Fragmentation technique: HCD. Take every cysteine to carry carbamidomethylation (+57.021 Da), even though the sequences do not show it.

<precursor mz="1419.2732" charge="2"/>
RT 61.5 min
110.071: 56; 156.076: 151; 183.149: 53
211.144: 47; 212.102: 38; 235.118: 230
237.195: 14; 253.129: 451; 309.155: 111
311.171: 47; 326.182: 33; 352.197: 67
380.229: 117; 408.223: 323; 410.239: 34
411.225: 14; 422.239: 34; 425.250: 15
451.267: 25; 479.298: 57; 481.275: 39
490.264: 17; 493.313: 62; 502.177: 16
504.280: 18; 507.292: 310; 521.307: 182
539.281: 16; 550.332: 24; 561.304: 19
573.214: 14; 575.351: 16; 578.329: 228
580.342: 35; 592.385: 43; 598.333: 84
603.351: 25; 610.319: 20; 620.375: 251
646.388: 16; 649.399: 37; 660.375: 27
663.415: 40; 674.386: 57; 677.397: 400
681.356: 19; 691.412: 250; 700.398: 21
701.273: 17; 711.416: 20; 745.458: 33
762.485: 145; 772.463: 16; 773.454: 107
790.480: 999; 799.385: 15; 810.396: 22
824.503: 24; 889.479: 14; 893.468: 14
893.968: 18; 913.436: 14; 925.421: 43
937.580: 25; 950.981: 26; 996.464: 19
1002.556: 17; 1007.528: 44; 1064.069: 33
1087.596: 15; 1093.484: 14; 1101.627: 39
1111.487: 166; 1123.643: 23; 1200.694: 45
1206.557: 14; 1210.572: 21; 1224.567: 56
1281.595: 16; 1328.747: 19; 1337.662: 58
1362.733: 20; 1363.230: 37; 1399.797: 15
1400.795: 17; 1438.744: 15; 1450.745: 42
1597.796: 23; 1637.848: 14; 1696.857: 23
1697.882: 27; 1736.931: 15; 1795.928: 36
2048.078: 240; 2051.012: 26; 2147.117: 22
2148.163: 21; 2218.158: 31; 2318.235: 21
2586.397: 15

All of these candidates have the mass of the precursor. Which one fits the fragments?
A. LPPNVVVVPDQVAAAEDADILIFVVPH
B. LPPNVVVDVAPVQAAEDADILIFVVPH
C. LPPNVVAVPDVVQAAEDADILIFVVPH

Pick C, LPPNVVAVPDVVQAAEDADILIFVVPH.

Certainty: 0.99
Peak identities:
- 110.071: Imm-H
- 156.076: y1
- 183.149: a2
- 211.144: b2
- 212.102: PN internal
- 235.118: y2-18
- 253.129: y2
- 309.155: PPN internal
- 311.171: PNV internal
- 352.197: y3
- 408.223: PPNV internal
- 410.239: PNVV internal
- 411.225: VPDV internal
- 422.239: b4
- 451.267: y4
- 481.275: PNVVA internal
- 493.313: a5
- 504.280: b5-17
- 507.292: PPNVV internal
- 521.307: b5
- 539.281: PDVVQ internal
- 578.329: PPNVVA internal
- 580.342: PNVVAV internal
- 598.333: y5
- 603.351: b6-17
- 610.319: PDVVQA internal
- 620.375: b6
- 663.415: a7
- 674.386: b7-17
- 691.412: b7
- 711.416: y6
- 762.485: a8
- 772.463: b8-18
- 773.454: b8-17
- 790.480: b8
- 824.503: y7
- 937.580: y8
- 1002.556: b10
- 1101.627: b11
- 1123.643: y10
- 1200.694: b12
- 1328.747: b13
- 1362.733: y26^2+
- 1363.230: y26^2+ iso1
- 1399.797: b14
- 1400.795: b14 iso1
- 1438.744: y13
- 1637.848: y15
- 1697.882: b17-17
- 1736.931: y16
- 2048.078: y19
- 2147.117: y20
- 2218.158: y21